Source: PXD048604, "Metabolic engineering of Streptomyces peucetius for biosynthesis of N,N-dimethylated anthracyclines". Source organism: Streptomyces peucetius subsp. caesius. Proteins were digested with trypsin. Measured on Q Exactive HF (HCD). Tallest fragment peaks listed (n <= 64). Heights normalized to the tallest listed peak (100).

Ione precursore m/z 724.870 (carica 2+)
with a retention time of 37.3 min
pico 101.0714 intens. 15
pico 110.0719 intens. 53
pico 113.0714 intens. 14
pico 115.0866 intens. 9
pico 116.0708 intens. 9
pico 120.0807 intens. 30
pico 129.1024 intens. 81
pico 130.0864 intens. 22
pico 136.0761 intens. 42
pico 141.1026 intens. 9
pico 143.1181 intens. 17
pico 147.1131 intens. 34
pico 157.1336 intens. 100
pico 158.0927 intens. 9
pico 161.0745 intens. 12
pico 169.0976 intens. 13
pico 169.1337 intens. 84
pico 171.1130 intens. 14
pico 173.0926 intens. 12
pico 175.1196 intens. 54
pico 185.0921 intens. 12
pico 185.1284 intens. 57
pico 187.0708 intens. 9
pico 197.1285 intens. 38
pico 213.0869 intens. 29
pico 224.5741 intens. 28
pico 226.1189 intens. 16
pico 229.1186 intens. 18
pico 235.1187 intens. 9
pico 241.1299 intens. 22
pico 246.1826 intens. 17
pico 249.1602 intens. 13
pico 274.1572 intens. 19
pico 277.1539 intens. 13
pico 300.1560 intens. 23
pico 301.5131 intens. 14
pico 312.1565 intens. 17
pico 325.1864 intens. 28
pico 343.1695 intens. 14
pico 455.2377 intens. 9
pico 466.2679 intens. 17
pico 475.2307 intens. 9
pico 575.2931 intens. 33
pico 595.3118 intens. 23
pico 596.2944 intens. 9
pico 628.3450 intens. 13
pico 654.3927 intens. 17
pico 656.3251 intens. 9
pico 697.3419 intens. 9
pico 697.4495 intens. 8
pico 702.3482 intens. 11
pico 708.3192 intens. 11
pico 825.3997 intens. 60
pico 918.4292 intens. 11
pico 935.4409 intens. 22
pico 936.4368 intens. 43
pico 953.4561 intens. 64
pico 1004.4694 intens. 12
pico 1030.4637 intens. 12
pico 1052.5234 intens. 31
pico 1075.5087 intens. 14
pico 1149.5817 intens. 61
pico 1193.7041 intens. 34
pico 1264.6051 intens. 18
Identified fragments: 147.1131 y1 +K, 246.1826 y2 +V, 466.2679 y4 +GY, 595.3118 y5 +E, 825.3997 y7 +TE, 953.4561 y8 +Q, 1052.5234 y9 +V, 1149.5817 y10 +P, 575.2931 y10^2, 1264.6051 y11 +D, 185.1284 b2 +AL, 300.1560 b3 +D, 129.1024 y1-18, 130.0864 y1-17, 935.4409 y8-18, 936.4368 y8-17, 157.1336 a2, 169.1337 int. PV-28, 185.0921 int. DP-28, 187.0708 int. EG, 197.1285 int. PV, 213.0869 int. DP, 229.1186 int. LD, 312.1565 int. DPV, 325.1864 int. PVQ, 101.0714 immonium Q, 136.0761 immonium Y
Proposed peptides:
1) ALDPVQTEEGYVK (secure, 99%)
Chemical formula: C64H101N15O23
Monoisotopic mass: 1447.7195 Da
Intensity explained: 63%
Residues whose order the peaks leave open: A1-L2, T7-E8, G10-Y11